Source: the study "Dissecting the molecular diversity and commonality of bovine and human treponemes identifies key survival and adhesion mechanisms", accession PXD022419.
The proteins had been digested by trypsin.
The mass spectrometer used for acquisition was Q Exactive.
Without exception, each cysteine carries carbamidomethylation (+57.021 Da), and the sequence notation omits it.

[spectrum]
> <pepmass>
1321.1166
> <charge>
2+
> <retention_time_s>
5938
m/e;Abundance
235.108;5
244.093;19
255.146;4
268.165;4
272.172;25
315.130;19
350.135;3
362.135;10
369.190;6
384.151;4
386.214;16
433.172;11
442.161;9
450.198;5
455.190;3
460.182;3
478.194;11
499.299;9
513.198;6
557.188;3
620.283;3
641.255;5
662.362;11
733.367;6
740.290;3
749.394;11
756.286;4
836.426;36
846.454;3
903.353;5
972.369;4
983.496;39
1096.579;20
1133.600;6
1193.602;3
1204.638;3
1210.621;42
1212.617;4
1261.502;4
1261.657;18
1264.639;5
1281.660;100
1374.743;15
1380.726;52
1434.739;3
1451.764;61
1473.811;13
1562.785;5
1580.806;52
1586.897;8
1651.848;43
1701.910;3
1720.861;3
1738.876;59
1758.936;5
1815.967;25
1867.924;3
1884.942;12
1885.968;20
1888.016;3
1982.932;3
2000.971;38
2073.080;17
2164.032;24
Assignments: y2+ +PR (272.172), y3+ +N (386.214), y4+ +I (499.299), y5+ +Y (662.362), y6+ +S (749.394), y7+ +S (836.426), y8+ +F (983.496), y9+ +L (1096.579), y10+ +N (1210.621), y11+ +A (1281.660), y12+ +V (1380.726), y13+ +A (1451.764), y14+ +E (1580.806), y15+ +A (1651.848), y16+ +S (1738.876), y18+ +DF (2000.971), y19+ +Y (2164.032), b3+ +DGA (244.093), b4+ +A (315.130), b5+ +Y (478.194), b6+ +Y (641.255), b7+ +D (756.286), b8+ +F (903.353), b12+ (1261.502), y2-NH3+ (255.146), y3-NH3+ (369.190), y10-NH3+ (1193.602), y11-NH3+ (1264.639), y13-NH3+ (1434.739), y14-H2O+ (1562.785), y16-H2O+ (1720.861), y17-H2O+ (1867.924), b5-H2O+ (460.182), b9-H2O+ (972.369), a5+ (450.198), int. AY (235.108), int. DFS (350.135), int. YYD (442.161), int. AYYD (513.198)
Call: DGAAYYDFSAEAVANLFSSYINPR 0.99
Mods: none; Molecular formula: C120H169N29O39; Precursor mass error: +2.0 ppm; Bond coverage: 20 of 23; Residues the ladder does not order: D1-A3, P23-R24
Probably mixed in: TSLPAVWAGGDIVLGASTVILAMGEGR (2+, m/z 1321.21): y6+ (620.283), y7+ (733.367), y8+ (846.454), y11+ (1133.600), y12+ (1204.638), y13+ (1261.657), y14+ (1374.743), y15+ (1473.811), y16+ (1586.897), y17+ (1701.910), y18+ (1758.936), y19+ (1815.967), y21+ (2073.080)